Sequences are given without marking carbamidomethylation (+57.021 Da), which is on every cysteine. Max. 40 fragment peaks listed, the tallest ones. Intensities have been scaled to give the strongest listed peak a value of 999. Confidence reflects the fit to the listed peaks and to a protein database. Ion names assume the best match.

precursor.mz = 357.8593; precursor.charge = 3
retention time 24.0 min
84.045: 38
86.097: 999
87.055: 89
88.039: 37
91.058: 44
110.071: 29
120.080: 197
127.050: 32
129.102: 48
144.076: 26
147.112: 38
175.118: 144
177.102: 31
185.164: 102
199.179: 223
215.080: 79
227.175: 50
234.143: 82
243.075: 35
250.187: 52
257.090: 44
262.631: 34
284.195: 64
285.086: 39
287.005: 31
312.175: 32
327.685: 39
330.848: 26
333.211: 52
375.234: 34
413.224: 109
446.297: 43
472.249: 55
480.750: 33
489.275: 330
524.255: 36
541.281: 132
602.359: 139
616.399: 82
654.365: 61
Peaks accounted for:
y1 +R: 175.118
y2 +H: 312.175
y3 +T: 413.224
y4 +Q: 541.281
y5 +I: 654.365
y5 2+: 327.685
y4-NH3: 524.255
y4-NH3 2+: 262.631
a1: 87.055
a2: 144.076
imm Q-NH3: 84.045
imm L/I: 86.097
imm H: 110.071
imm F: 120.080
Proposed peptides:
  NGFVIQTHR [near certain, 99%]
Molecular formula: C47H74N16O13 | Mass error: -5.6 ppm | Share of listed intensity explained: 52% | Cleavages seen: 5 of 8 | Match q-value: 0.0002 | Protein match: Ferric uptake regulation protein (fur, A0A0K2G8T7) | Position in protein: 123-131 | Organism: Nitrospira moscoviensis | Measured neutral mass: 1070.556 Da

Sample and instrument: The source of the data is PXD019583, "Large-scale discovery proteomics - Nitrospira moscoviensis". The sample was obtained from Nitrospira moscoviensis. enzyme=trypsin. Source instrument: Q Exactive.